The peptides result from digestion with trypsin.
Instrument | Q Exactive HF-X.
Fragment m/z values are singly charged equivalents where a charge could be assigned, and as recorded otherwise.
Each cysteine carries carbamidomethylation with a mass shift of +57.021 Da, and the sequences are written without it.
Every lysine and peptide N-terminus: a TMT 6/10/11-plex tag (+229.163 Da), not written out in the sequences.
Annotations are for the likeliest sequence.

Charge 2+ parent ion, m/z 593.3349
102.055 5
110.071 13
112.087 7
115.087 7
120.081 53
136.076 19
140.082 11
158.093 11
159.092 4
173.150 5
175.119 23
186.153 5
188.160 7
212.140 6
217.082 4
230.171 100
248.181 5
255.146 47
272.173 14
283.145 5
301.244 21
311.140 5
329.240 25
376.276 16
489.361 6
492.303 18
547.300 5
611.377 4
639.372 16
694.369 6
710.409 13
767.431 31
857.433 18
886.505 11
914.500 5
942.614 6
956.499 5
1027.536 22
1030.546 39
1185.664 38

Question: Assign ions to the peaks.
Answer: intact tag = 230.17, immonium F = 120.08, y2-NH3 = 255.15, precursor = 1185.66, b5 = 767.43, b1 = 329.24, y1 = 175.12, a1 = 301.24, immonium Y = 136.08, b2 = 492.30, y7 = 857.43, b3 = 639.37, y2 = 272.17, b4 = 710.41, y1-NH3 = 158.09, a6 = 886.51, immonium R-NH3 = 112.09, y6 = 694.37, int YF = 311.14, int YF-CO = 283.15, y5 = 547.30, b6 = 914.50, a3 = 611.38

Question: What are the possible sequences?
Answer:
  VYFAGFPR (firm)

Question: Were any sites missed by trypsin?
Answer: None were missed.

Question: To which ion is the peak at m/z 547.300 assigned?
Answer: m/z: 547.300 | Ion: y5 | Description: the last 5 residues (AGFPR), charge 1+

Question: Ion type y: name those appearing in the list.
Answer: y1, y2, y5, y6 and y7.

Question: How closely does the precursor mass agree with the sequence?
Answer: Calculated m/z: 593.3345; error: +0.6 ppm.